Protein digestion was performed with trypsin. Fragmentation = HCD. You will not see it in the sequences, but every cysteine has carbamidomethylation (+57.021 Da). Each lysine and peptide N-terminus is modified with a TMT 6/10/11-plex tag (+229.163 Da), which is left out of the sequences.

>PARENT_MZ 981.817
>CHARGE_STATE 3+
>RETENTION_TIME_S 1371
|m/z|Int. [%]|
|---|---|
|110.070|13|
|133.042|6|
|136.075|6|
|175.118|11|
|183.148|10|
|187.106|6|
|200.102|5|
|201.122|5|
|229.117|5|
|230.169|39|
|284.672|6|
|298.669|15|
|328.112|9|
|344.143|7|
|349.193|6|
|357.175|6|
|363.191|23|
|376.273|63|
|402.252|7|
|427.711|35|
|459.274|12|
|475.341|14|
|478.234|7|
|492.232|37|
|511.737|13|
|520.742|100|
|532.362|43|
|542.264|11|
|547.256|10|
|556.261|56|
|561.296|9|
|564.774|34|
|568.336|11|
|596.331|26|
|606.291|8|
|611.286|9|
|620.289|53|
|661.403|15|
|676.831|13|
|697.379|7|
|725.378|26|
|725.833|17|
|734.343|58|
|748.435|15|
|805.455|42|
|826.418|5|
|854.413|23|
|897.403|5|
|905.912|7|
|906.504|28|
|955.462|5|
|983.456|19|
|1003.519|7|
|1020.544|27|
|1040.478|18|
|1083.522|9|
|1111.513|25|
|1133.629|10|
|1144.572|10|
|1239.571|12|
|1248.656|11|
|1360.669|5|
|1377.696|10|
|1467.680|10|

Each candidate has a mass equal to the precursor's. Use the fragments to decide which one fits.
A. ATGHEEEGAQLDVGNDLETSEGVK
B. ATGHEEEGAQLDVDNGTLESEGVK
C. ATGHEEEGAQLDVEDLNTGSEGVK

Option C.

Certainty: 0.99
Annotated peaks:
m/z 376.273: y1+
m/z 475.341: y2+
m/z 532.362: y3+
m/z 661.403: y4+
m/z 748.435: y5+
m/z 805.455: y6+
m/z 906.504: y7+
m/z 1020.544: y8+
m/z 1133.629: y9+
m/z 1248.656: y10+
m/z 1377.696: y11+
m/z 402.252: b2+
m/z 459.274: b3+
m/z 596.331: b4+
m/z 298.669: b4++
m/z 725.378: b5+
m/z 363.191: b5++
m/z 854.413: b6+
m/z 427.711: b6++
m/z 983.456: b7+
m/z 492.232: b7++
m/z 1040.478: b8+
m/z 520.742: b8++
m/z 1111.513: b9+
m/z 556.261: b9++
m/z 1239.571: b10+
m/z 620.289: b10++
m/z 676.831: b11++
m/z 1467.680: b12+
m/z 734.343: b12++
m/z 905.912: b15++
m/z 1003.519: y8-NH3+
m/z 1360.669: y11-NH3+
m/z 511.737: b8-H2O++
m/z 547.256: b9-H2O++
m/z 611.286: b10-H2O++
m/z 725.833: b12-NH3++
m/z 897.403: b15-NH3++
m/z 568.336: a4+
m/z 697.379: a5+
m/z 826.418: a6+
m/z 955.462: a7+
m/z 1083.522: a9+
m/z 200.102: internal AQ
m/z 201.122: internal LD-CO
m/z 229.117: internal LD
m/z 344.143: internal DVE
m/z 357.175: internal QLD
m/z 110.070: immonium H
m/z 230.169: intact tag